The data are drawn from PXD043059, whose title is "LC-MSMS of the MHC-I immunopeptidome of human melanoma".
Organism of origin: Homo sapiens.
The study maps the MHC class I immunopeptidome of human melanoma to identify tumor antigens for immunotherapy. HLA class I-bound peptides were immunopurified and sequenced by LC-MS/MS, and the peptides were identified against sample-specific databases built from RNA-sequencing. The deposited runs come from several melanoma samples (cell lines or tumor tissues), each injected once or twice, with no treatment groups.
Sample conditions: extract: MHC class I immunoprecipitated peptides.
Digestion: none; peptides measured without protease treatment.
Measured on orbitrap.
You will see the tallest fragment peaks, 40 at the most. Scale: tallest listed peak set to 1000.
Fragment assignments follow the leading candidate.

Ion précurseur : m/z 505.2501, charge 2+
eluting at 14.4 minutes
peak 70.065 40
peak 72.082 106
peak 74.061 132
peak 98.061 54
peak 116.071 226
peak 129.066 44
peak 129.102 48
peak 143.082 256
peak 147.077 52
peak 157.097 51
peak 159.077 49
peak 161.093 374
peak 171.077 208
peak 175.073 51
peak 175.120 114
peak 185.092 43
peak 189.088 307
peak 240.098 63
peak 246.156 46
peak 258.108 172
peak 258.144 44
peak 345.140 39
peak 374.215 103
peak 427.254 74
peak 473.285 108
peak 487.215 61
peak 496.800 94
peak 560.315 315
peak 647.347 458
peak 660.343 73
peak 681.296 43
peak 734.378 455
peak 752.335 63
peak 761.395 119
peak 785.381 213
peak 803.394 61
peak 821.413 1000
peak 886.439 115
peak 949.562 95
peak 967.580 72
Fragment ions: 72.082 immonium V, 74.061 immonium T, 147.077 internal SS-28, 161.093 a(2), 171.077 b(2)-18, 175.073 internal SS, 175.120 y(1), 189.088 b(2), 246.156 y(2), 258.108 b(3)-18, 345.140 b(4)-18, 374.215 y(3), 473.285 y(4), 560.315 y(5), 647.347 y(6), 734.378 y(7), 803.394 y(8)-18, 821.413 y(8)
First choice: STSSSSVQAR
ID confidence: near certain
Chemical formula: C38H68N14O18
Calculated monoisotopic mass: 1008.4836 Da
Bonds covered: 8 of 9
From protein: Apoptotic chromatin condensation inducer in the nucleus (ACIN1, Q9UKV3)
Organism: Homo sapiens
Precursor neutral mass: 1008.486 Da
Order taken from the database: S1-T2